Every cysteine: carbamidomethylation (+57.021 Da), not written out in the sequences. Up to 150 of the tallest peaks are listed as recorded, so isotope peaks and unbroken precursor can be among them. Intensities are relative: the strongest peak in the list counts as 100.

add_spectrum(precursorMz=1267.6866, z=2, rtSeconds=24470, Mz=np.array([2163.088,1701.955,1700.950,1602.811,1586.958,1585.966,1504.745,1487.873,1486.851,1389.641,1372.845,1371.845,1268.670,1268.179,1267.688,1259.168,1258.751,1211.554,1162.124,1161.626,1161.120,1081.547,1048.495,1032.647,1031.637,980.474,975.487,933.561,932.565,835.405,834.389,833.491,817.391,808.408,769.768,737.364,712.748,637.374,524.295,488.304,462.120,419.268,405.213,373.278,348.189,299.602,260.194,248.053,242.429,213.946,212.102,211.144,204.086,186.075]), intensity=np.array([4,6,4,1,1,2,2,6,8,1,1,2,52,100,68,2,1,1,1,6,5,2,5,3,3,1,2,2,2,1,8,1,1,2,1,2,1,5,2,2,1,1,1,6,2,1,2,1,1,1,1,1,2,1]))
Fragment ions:
- 211.144: int LP
- 212.102: int NP
- 260.194: y2
- 373.278: y3
- 488.304: y4
- 524.295: b5
- 637.374: b6
- 817.391: y7-NH3
- 833.491: b8
- 834.389: y7
- 932.565: b9
- 933.561: b9 isotope
- 1031.637: b10
- 1032.647: b10 isotope
- 1048.495: y9
- 1081.547: b21++
- 1161.120: y22++
- 1161.626: y22++ isotope
- 1162.124: y22++ 2nd isotope
- 1258.751: b13
- 1259.168: precursor-NH3++
- 1371.845: b14
- 1372.845: b14 isotope
- 1486.851: b15
- 1585.966: b16
- 1586.958: b16 isotope
- 1602.811: y15
- 1700.950: b17
- 1701.955: b17 isotope
Leading candidate: VNPGRLPVVVGGLLDVDCGEDIIK
Conf.: almost certain, 99%
Modifications: only the fixed ones | Monoisotopic mass: 2533.3574 Da | Share of listed intensity explained: 25% | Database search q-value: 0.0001 | From protein: Clathrin heavy chain (TRIADDRAFT_51044, B3SAN9) | Location: 809-832 | Residues the ladder does not order: V1-N2, P3-R5, P7-V8, G11-L13, C18-E20, I23-K24

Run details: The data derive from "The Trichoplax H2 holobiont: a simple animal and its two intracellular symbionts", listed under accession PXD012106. The material is from Trichoplax sp. H2. Sample conditions: material: whole animals. Peptides were produced with trypsin as the protease. The measurements used Q Exactive as the mass spectrometer and HCD for fragmentation.